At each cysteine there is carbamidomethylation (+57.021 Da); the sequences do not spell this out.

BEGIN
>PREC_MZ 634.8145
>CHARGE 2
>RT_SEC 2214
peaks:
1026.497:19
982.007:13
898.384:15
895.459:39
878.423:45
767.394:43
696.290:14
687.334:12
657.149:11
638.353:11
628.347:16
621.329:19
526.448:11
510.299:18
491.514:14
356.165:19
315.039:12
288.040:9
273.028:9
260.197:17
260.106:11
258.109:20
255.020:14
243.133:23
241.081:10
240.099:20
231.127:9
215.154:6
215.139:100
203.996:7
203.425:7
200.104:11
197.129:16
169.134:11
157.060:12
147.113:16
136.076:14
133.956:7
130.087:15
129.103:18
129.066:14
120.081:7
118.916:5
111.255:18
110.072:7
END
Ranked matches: {"ELMQEQSYLK": "near certain"}
Modifications: none | Elemental formula: C55H89N13O19S | Theoretical neutral mass: 1267.6118 Da | Error: +2.1 ppm | Share of listed intensity explained: 61% | Backbone bonds with an ion: 7 of 9 | Taxon: Homo sapiens | Neutral mass: 1267.614 Da
Assigned peaks: 129.10 -> y1-H2O; 130.09 -> y1-NH3; 136.08 -> Y immonium; 147.11 -> y1; 215.14 -> a2; 240.10 -> int(QE-H2O); 243.13 -> b2; 258.11 -> int(QE); 260.11 -> int(MQ); 260.20 -> y2; 356.17 -> b3-H2O; 510.30 -> y4; 621.33 -> y5-NH3; 638.35 -> y5; 767.39 -> y6; 878.42 -> y7-NH3; 895.46 -> y7; 1026.50 -> y8

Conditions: Sample source (organism): Homo sapiens. Precursors were fragmented using HCD.